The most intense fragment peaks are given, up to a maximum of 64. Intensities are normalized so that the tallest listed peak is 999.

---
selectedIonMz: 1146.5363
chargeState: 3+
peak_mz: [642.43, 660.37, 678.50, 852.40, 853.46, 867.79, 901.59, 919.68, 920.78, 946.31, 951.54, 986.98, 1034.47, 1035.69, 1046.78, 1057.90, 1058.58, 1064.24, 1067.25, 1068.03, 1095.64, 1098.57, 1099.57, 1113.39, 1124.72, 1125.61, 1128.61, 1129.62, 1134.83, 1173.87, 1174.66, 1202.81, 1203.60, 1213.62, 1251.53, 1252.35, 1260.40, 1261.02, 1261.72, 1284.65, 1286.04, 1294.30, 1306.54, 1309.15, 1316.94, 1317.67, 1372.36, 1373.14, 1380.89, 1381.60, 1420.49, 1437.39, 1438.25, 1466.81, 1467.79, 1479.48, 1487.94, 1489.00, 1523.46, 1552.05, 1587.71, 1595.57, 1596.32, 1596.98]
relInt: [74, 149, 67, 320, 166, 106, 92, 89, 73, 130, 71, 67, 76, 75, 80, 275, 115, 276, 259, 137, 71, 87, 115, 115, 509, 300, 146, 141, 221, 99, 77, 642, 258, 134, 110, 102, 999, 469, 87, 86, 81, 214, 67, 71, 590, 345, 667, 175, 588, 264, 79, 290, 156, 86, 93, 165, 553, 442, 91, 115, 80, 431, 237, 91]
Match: TFSGATLQIDGVDNQTGHEPGVDFVGSGTNFNR (prob. 0.99)
Modified residues: none; Mass error: -1.4 ppm; Matched intensity: 48%; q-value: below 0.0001; Protein: HSac2 domain-containing protein (CGI_10014127, K1PH90); Residues: 19-51; Taxon: Magallana gigas; Measured neutral mass: 3436.587 Da; Order not fixed by the main ion series: T1-S3, G11-V12, N14-Q15, T16-E19, P20-V22, G26-R33
Annotation:
| m/z | ion |
|---|---|
| 852.40 | y8 |
| 951.54 | y9 |
| 1098.57 | y10 |
| 1213.62 | y11 |
| 1466.81 | y14 |
| 946.31 | y18++ |
| 1067.25 | y20++ |
| 1124.72 | y21++ |
| 1202.81 | y23++ |
| 1260.40 | y24++ |
| 1316.94 | y25++ |
| 1380.89 | y26++ |
| 1437.39 | y27++ |
| 1487.94 | y28++ |
| 1523.46 | y29++ |
| 1552.05 | y30++ |
| 678.50 | b7 |
| 919.68 | b9 |
| 1034.47 | b10 |
| 660.37 | b7-H2O |
| 1284.65 | b25-H2O++ |
| 1595.57 | y15 or y31++ |
| 1467.79 | y14 M+1 |

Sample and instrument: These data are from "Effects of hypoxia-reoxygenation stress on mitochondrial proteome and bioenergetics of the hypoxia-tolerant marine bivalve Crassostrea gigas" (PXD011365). The sample was obtained from Magallana gigas. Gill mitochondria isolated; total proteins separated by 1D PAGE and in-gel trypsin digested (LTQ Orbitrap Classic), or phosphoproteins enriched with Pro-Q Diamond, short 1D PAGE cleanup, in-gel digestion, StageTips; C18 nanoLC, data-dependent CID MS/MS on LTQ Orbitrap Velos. Experimental condition: material: gill mitochondria; extract: phosphoprotein-enriched mitochondrial proteins. Proteins were cut into peptides with trypsin. Low-resolution MS/MS; allow 0.5 m/z on fragment masses.